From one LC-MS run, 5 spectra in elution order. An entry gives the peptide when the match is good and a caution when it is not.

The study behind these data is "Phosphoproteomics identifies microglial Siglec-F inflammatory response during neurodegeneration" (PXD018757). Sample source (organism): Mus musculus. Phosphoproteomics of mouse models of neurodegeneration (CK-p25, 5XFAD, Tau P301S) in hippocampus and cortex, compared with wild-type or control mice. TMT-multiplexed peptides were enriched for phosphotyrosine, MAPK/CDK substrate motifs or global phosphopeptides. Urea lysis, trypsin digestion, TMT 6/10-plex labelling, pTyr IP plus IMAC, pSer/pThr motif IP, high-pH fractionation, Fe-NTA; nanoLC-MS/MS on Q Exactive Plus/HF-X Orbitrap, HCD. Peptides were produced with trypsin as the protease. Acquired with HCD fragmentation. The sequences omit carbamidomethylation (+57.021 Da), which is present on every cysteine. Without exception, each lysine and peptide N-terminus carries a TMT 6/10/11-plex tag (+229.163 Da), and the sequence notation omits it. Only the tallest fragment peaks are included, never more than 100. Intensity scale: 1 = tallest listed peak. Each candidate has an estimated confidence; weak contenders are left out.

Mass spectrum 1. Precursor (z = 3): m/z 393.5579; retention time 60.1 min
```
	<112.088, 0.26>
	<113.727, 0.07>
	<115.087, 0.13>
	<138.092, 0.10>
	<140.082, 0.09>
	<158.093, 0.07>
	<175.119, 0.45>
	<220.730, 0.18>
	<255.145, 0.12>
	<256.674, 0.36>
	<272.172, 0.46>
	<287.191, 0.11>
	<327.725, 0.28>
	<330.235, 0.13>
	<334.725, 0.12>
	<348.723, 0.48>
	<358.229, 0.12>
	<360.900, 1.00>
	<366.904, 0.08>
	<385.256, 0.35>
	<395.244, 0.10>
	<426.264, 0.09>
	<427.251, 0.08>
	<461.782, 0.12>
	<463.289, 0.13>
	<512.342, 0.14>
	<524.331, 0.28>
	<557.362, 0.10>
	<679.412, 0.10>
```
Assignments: R-NH3 immonium at 112.088, y1-NH3 at 158.093, y1 at 175.119, y2-NH3 at 255.145, y2 at 272.172, b1 at 287.191, y5++ at 327.725, a2 at 330.235, b5-H3PO4++ at 348.723, b2 at 358.229, p-H3PO4+++ at 360.900, y3 at 385.256, b3-H3PO4 at 427.251, y4-NH3 at 524.331
Hits: {"GAS[Phospho]IRIPR": "high, 99%"}
Mods: phosphorylation on S3; Formula: C45[13C]4H89N15[15N]O15P

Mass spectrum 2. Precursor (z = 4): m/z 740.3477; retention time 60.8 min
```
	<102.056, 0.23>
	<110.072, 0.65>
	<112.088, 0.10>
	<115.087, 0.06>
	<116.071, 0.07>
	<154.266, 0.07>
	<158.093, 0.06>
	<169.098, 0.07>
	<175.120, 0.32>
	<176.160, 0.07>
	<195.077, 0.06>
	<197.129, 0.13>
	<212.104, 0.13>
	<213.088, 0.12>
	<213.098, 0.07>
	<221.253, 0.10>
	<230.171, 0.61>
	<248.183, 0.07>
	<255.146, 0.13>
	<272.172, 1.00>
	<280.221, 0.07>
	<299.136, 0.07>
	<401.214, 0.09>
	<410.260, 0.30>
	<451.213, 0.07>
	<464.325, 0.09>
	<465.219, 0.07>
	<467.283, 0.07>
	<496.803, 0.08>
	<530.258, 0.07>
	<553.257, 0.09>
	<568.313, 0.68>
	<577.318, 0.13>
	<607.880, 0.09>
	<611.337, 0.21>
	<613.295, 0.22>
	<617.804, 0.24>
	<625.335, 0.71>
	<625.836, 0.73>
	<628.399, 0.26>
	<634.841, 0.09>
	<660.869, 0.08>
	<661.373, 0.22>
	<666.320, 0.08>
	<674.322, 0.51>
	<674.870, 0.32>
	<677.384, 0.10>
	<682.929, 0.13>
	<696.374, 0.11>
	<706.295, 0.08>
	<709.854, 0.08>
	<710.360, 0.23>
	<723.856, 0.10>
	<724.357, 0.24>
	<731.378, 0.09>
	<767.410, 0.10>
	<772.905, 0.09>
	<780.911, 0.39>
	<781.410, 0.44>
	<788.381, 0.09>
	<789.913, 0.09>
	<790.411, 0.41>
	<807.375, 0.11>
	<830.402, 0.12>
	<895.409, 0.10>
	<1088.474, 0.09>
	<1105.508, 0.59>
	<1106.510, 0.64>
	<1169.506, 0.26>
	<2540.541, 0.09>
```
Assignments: E immonium at 102.056, H immonium at 110.072, R-NH3 immonium at 112.088, y1-NH3 at 158.093, y1 at 175.120, whole tag at 230.171, y2-NH3 at 255.146, y2 at 272.172, internal PNS at 299.136, y3 at 401.214, b3-H3PO4++ at 410.260, b4-H3PO4++ at 467.283, y4 at 530.258, b6-H3PO4++ at 568.313, y5-CH4SO at 613.295, b7-H3PO4++ at 625.335, b7-H3PO4++ isotope at 625.836, b7++ at 674.322, b8-H3PO4++ at 674.870, b8++ at 723.856, b9++ at 788.381, b10-H3PO4++ at 789.913, y7-CH4SO at 807.375, y10-CH4SO at 1105.508, y10-CH4SO isotope at 1106.510, y10 at 1169.506
Hits: {"KYS[Phospho]NSDNVETIPNSGHM[Oxidation]EEPR": "high, 98%"}
Mods: phosphorylation on S3 and oxidation on M17; Formula: C115[13C]8H195N32[15N]2O46PS

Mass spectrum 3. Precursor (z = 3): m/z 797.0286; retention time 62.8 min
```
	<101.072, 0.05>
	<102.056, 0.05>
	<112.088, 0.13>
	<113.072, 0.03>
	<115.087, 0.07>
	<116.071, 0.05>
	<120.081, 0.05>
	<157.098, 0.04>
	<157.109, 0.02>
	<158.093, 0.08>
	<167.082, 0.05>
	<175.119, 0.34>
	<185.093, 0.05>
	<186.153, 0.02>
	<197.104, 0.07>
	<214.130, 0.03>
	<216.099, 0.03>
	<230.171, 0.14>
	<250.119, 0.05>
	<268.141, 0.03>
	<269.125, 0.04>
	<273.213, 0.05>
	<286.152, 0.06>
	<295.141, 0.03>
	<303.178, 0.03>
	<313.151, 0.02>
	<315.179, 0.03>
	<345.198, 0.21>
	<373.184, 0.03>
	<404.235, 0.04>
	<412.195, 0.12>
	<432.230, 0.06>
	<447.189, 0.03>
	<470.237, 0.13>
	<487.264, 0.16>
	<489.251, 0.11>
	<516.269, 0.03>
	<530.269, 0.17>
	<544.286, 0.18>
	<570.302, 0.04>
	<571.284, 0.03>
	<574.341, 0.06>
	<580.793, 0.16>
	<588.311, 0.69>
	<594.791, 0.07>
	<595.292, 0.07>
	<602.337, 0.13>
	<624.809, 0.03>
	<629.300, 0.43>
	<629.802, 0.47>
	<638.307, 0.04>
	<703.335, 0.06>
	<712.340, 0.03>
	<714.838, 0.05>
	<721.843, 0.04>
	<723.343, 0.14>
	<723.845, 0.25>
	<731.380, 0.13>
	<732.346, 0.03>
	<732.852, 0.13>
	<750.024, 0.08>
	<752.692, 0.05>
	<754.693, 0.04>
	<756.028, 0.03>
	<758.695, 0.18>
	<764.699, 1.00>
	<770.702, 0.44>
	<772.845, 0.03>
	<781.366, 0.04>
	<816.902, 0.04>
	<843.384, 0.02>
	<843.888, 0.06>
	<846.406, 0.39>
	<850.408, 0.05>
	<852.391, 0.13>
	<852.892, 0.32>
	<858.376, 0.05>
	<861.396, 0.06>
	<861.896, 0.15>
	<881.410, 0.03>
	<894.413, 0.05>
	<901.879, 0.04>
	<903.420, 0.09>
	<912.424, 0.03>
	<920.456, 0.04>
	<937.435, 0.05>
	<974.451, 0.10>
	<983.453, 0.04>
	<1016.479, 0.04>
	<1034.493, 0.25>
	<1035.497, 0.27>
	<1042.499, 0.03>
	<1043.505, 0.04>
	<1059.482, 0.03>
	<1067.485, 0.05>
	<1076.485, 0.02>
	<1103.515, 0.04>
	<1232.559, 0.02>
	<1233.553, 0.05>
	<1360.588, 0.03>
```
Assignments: Q immonium at 101.072, E immonium at 102.056, R-NH3 immonium at 112.088, F immonium at 120.081, internal PS-CO at 157.098, y1-H2O at 157.109, y1-NH3 at 158.093, internal PS-H2O at 167.082, y1 at 175.119, internal PS at 185.093, internal GR at 214.130, internal SQ at 216.099, whole tag at 230.171, y2-NH3 at 286.152, internal PSQ-H2O at 295.141, y2 at 303.178, internal PSQ at 313.151, b1 at 345.198, y3-NH3 at 373.184, a2 at 404.235, b2 at 432.230, internal PSFD at 447.189, y4-NH3 at 470.237, y4 at 487.264, b3 at 489.251, b8++ at 530.269, y5-H2O at 570.302, y5-NH3 at 571.284, a4 at 574.341, y5 at 588.311, b9++ at 594.791, b9++ isotope at 595.292, b4 at 602.337, b10-H3PO4++ at 629.300, b10-H3PO4++ isotope at 629.802, y6 at 703.335, y13-H3PO4++ at 723.343, b5 at 731.380, b6 at 846.406, y7 at 850.408, b14-H3PO4++ at 852.391, b7 at 903.420, y8 at 937.435, y9-H2O at 1016.479, y9 at 1034.493, y9 isotope at 1035.497, b8-NH3 at 1042.499, y10-H3PO4 at 1103.515, y11-H3PO4 at 1232.559
Hits: {"DSGLEDGRES[Phospho]PSFDTPSQR": "high, 99%"}
Mods: phosphorylation on S10; Formula: C92[13C]4H151N27[15N]O41P

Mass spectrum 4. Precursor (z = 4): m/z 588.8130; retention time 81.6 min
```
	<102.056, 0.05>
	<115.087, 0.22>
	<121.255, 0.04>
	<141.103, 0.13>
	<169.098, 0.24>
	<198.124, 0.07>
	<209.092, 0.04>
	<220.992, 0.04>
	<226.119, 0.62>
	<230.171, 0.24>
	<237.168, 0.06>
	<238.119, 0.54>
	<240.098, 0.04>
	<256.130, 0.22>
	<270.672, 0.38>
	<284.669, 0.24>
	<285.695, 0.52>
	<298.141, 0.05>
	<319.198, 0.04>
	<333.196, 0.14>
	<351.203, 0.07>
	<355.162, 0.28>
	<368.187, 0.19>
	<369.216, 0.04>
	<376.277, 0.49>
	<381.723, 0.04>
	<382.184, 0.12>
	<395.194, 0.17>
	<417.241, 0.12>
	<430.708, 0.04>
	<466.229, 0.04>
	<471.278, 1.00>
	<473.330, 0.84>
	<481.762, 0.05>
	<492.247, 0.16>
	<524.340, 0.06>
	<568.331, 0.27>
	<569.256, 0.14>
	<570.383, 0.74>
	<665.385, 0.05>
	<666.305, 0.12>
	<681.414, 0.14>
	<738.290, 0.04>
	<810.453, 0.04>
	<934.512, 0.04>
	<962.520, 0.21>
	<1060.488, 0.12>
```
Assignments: E immonium at 102.056, internal PA-CO at 141.103, internal PA at 169.098, internal PQ-CO at 198.124, internal PQ at 226.119, whole tag at 230.171, y2++ at 237.168, internal PAS-H2O at 238.119, internal PAS at 256.130, y3++ at 285.695, internal PAE at 298.141, internal PQE at 355.162, internal PASL at 369.216, y1 at 376.277, internal PPAE at 395.194, internal PAEPA at 466.229, b3-H3PO4 at 471.278, y2 at 473.330, internal PPPAE at 492.247, b4-H3PO4 at 568.331, b3 at 569.256, y3 at 570.383, b5-H3PO4 at 665.385, b4 at 666.305, y4-H2O at 681.414, y5-NH3 at 810.453, b8-H3PO4 at 962.520, b8 at 1060.488
Hits: {"SAT[Phospho]PPPAEPASLPQEPPK": "medium, 75%", "S[Phospho]ATPPPAEPASLPQEPPK": "very low, 10%"}
The fragments leave the site open.

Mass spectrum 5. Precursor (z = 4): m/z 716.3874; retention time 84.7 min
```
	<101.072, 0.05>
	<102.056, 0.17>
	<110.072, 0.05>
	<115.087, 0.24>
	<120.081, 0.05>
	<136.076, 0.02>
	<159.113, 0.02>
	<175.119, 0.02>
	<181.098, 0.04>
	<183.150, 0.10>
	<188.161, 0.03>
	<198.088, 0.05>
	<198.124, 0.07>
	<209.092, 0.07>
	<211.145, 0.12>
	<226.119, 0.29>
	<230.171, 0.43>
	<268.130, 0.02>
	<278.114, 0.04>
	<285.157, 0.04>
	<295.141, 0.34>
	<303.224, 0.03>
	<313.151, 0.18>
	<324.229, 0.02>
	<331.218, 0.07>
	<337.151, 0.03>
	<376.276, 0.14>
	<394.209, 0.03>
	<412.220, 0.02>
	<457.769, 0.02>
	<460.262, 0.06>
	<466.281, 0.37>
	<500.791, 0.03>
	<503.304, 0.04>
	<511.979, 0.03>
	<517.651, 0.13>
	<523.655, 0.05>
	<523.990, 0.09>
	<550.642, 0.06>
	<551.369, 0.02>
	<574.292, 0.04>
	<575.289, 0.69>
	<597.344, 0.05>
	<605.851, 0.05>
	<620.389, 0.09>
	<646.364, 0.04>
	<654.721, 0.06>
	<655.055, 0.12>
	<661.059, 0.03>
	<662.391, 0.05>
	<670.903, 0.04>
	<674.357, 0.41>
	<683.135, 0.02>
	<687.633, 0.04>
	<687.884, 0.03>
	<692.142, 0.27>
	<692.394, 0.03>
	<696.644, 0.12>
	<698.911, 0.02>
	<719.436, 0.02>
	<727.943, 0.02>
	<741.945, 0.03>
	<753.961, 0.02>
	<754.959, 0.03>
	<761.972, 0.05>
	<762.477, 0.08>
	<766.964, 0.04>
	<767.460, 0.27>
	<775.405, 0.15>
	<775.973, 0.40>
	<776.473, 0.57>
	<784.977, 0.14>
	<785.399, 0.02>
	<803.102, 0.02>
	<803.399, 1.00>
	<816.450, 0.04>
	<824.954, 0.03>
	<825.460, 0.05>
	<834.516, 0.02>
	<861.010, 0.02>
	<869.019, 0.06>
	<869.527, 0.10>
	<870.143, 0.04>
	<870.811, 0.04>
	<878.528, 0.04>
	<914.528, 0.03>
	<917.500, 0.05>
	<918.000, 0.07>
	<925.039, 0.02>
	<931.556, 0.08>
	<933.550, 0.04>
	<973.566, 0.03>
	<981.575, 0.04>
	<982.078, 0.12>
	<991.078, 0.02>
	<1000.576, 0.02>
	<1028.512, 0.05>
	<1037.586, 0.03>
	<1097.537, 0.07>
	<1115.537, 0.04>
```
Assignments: Q immonium at 101.072, E immonium at 102.056, whole tag at 230.171, internal PQS-H2O at 295.141, a1 at 303.224, internal PQS at 313.151, internal PLL at 324.229, b1 at 331.218, y1 at 376.276, internal PQSV at 412.220, y6-NH3++ at 457.769, b2 at 460.262, y6++ at 466.281, y7-H3PO4++ at 500.791, internal PLLAR at 551.369, b3 at 575.289, a4 at 646.364, y10-H3PO4++ at 670.903, b4 at 674.357, a5 at 775.405, y12-H3PO4++ at 775.973, y12-H3PO4++ isotope at 776.473, b5 at 803.399, y12-NH3++ at 816.450, y12++ at 824.954, y12++ isotope at 825.460, y14-H3PO4++ at 869.019, y14-H3PO4++ isotope at 869.527, y6-NH3 at 914.528, b15-H3PO4++ at 917.500, b15-H3PO4++ isotope at 918.000, y6 at 931.556, y16-H3PO4++ at 981.575, y7-H3PO4 at 1000.576, b7 at 1028.512, b8-H2O at 1097.537, b8 at 1115.537
Hits: {"TEDVEPQSVPLLARS[Phospho]PSTNRK": "high, 99%"}
Mods: phosphorylation on S15; Formula: C114[13C]8H207N32[15N]2O42P